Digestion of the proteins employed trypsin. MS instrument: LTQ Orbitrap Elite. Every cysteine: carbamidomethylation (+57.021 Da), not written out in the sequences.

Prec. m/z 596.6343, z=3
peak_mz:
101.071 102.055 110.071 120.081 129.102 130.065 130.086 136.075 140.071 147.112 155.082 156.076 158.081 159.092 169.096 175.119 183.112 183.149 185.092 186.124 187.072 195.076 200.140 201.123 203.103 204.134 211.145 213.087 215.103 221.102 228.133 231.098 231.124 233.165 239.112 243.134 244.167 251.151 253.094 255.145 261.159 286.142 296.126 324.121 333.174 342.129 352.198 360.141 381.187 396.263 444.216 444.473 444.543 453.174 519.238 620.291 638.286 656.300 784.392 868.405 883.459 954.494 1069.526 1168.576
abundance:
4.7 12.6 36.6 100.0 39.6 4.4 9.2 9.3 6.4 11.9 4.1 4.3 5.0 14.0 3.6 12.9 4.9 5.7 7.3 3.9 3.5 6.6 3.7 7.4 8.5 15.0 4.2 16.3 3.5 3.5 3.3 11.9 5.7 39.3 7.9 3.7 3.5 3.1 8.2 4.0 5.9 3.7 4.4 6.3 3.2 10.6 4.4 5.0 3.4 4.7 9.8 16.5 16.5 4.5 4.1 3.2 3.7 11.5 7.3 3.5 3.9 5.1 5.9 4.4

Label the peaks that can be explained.
120.08 is Imm-F, 129.10 is y1-H2O, 233.17 is a2, 110.07 is Imm-H, 213.09 is int ET-H2O, 204.13 is y2, 102.06 is Imm-E, 231.10 is int ET, 147.11 is y1, 656.30 is y6, 342.13 is int ETE-H2O, 130.09 is y1-NH3, 203.10 is int ET-CO, 253.09 is int HD, 784.39 is y7, 261.16 is b2, 1069.53 is y10, 954.49 is y9, 360.14 is int ETE, 453.17 is int HDAE, 519.24 is y5, 883.46 is y8, 186.12 is y2-H2O, 243.13 is int IE, 638.29 is y6-H2O, 187.07 is int DA, 215.10 is int VD, 381.19 is int KHD, 620.29 is b5, 333.17 is y3

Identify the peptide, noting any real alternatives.
FIETEVDAVKHDAEGK
Conf.: near certain, 99%

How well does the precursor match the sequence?
+4.1 ppm, based on a calculated m/z of 596.6319.

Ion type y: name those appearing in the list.
y1, y2, y3, y5, y6, y7, y8, y9 and y10.